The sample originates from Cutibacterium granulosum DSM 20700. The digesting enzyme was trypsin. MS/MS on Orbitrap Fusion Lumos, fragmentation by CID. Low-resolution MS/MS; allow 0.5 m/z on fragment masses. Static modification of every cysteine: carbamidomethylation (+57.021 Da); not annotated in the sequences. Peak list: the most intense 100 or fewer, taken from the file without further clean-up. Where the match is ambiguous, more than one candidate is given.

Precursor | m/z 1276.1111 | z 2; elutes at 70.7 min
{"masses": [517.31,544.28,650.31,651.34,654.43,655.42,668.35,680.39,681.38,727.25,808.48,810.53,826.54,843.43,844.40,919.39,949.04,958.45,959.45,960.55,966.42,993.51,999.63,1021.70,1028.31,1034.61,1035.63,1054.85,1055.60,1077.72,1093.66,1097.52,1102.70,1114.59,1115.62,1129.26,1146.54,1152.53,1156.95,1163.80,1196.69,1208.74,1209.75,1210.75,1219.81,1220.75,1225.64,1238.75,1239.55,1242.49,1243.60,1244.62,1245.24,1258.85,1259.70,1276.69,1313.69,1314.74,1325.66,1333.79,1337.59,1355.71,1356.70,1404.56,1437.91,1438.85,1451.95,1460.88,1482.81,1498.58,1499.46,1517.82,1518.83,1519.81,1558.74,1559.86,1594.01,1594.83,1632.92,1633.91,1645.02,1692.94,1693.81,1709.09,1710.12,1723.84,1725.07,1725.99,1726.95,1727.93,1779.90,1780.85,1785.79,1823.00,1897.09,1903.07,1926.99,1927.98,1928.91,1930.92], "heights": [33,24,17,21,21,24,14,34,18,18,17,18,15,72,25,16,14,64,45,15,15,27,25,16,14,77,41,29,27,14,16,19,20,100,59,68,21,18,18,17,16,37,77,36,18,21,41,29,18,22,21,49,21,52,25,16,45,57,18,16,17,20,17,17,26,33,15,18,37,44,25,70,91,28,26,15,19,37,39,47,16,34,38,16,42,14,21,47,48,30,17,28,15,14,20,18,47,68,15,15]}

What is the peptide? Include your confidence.
IPTVTIFM(+15.99)DGFAQGVDYYNQQK
Confidence: firm, 99%
Other possibilities: none found

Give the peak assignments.
517.31 is y_4 | 680.39 is y_5 | 843.43 is y_6 | 958.45 is y_7 | 1114.59 is y_9 | 1313.69 is y_11 | 1460.88 is y_12 | 1517.82 is y_13 | 1632.92 is y_14 | 1779.90 is y_15 | 1926.99 is y_16 | 1219.81 is y_21++ | 1034.61 is b_9 | 1238.75 is b_11 | 1437.91 is b_13 | 1594.01 is b_15 | 1220.75 is b_11-H2O | 681.38 is y_5 isotope | 844.40 is y_6 isotope | 959.45 is y_7 isotope | 1035.63 is b_9 isotope | 1115.62 is y_9 isotope | 1239.55 is b_11 isotope | 1633.91 is y_14 isotope | 1927.98 is y_16 isotope

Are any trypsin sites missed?
No site was missed.